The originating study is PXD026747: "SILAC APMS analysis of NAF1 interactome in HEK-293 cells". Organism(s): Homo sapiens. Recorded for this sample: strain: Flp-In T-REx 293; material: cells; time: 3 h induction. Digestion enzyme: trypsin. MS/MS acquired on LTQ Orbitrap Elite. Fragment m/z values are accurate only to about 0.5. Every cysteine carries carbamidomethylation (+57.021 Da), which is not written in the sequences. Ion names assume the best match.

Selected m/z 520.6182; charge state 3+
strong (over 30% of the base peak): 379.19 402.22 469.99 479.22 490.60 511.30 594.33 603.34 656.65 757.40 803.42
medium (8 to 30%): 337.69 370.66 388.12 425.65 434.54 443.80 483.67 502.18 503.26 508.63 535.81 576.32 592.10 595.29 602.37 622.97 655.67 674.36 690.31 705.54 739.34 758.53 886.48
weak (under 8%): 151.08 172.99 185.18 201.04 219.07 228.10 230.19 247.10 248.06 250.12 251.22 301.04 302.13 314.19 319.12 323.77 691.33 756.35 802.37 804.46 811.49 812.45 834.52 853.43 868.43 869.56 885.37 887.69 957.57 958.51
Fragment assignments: 151.08 [y1]; 250.12 [y2]; 337.69 [b6(2+)]; 370.66 [y6-17(2+) or y6-18(2+)]; 379.19 [y6(2+)]; 402.22 [b7(2+)]; 443.80 [y7(2+)]; 479.22 [y4 or y8(2+)]; 483.67 [b8(2+)]; 535.81 [y9(2+)]; 576.32 [y5-18]; 592.10 [b10(2+) or y10(2+)]; 594.33 [y5]; 595.29 [y5+i]; 603.34 [b5]; 655.67 [b11(2+)]; 656.65 [y11(2+)]; 674.36 [b6]; 705.54 [b12(2+)]; 739.34 [y6-18]; 757.40 [y6]; 758.53 [y6+i]; 803.42 [b7]; 804.46 [b7+i]; 868.43 [y7-18]; 869.56 [y7-18+i]; 886.48 [y7]; 957.57 [y8]; 958.51 [y8+i]
Interpretation: DK(+4)EIIAEYDTQVK(+4) [very high, 99%]
Modifications: a SILAC label on K2 and a SILAC label on K13 | Elemental formula: C68H102[2H]8N16O25 | Calculated mass: 1558.8330 Da | Error: -0.2 ppm | Bonds covered: 8 of 12